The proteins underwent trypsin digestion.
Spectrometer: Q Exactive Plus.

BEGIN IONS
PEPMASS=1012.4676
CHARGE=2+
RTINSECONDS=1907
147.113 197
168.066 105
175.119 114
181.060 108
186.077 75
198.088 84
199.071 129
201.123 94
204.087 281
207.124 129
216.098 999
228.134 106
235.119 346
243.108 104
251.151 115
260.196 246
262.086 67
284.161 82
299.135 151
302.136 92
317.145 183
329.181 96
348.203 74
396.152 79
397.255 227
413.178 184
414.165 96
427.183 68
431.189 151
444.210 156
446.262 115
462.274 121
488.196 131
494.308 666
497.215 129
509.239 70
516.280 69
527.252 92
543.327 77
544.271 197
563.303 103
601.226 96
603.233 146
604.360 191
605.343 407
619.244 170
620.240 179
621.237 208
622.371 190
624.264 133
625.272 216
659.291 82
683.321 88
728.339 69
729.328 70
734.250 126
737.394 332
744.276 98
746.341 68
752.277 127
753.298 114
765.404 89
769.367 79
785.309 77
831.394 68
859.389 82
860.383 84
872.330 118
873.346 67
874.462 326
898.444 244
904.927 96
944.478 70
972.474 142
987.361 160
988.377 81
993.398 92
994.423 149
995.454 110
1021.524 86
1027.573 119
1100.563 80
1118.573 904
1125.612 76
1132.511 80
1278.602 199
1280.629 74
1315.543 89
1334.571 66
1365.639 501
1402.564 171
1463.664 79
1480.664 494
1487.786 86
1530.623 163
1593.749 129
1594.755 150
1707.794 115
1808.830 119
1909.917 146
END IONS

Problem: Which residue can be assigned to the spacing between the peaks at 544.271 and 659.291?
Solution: The gap amounts to 115.020; the matching residue is aspartate (D) at residue mass 115.027.

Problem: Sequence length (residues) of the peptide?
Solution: Its length is 17 residues.

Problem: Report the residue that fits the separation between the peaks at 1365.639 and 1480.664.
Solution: Measured gap 115.025 versus residue mass 115.027: a match to aspartate (D).

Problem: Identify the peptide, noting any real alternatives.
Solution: SQTNLDSC[Carbamidomethyl]PFHDQPHLK
Confidence: 99%
Alternative assignments: none close

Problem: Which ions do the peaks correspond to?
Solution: 216.10 (b2), 1118.57 (y9), 494.31 (y4), 1365.64 (y11), 1480.66 (y12), 605.34 (y5-NH3), 235.12 (internal PH), 737.39 (y6), 874.46 (y7), 260.20 (y2), 397.26 (y3), 625.27 (internal PFHDQ), 1278.60 (y10), 544.27 (b5), 147.11 (y1), 622.37 (y5), 413.18 (b4-H2O), 317.15 (b3), 1402.56 (b12), 1530.62 (b13), 444.21 (internal TNLD), 299.14 (b3-H2O), 431.19 (b4), 1594.76 (y13 iso1), 199.07 (b2-NH3), 497.22 (internal PFHD), 207.12 (internal PH-CO), 1593.75 (y13), 1808.83 (y15), 1707.79 (y14), 251.15 (internal HL), 228.13 (internal NL), 414.17 (b4-NH3), 329.18 (internal TNL), 904.93 (y15++), 527.25 (b5-NH3), 683.32 (y11++), 1021.52 (y8), 198.09 (b2-H2O), 659.29 (b6), 1100.56 (y9-H2O), 348.20 (internal PHL), 516.28 (a5)

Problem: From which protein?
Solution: Uncharacterized protein (JEQ12_004284, A0A6P9FQW5), residues 103 to 119.

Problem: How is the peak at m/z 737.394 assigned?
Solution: At m/z 737.394: y6, corresponding to the last 6 residues (DQPHLK), charge 1+.

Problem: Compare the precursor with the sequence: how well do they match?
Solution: Calculated m/z 1012.4682 implies an error of -0.6 ppm.